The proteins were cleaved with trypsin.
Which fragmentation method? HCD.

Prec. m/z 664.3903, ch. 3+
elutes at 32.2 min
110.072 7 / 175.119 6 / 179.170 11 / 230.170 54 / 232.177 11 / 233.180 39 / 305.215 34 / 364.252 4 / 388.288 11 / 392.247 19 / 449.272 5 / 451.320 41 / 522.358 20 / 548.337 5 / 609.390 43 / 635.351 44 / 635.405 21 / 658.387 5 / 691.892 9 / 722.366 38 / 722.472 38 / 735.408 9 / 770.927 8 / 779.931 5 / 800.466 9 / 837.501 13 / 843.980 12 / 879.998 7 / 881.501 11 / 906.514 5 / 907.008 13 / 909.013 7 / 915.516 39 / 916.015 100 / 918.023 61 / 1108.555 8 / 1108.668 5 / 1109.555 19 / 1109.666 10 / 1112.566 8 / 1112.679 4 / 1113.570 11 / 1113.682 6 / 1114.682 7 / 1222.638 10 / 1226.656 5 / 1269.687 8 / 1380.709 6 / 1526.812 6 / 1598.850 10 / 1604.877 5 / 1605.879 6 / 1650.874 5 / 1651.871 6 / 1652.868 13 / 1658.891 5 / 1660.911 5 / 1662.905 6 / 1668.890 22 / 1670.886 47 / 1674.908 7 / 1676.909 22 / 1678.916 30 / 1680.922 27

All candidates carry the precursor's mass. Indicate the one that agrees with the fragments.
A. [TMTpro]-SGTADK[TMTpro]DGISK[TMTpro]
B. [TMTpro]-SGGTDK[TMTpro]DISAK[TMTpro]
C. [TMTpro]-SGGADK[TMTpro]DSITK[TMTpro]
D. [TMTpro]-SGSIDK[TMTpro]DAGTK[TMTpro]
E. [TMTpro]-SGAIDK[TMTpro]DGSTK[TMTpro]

Best fit: B

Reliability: 99%
Explained peaks: [(305.215, "intact tag"), (364.252, "a1"), (392.247, "b1"), (449.272, "b2"), (451.320, "y1"), (522.358, "y2"), (609.390, "y3"), (635.351, "b7++"), (635.405, "y6++"), (658.387, "precursor-H2O+++"), (691.892, "b8++"), (722.366, "b5"), (722.472, "y4"), (735.408, "b9++"), (770.927, "b10++"), (800.466, "y10++"), (837.501, "y5"), (1269.687, "b7")]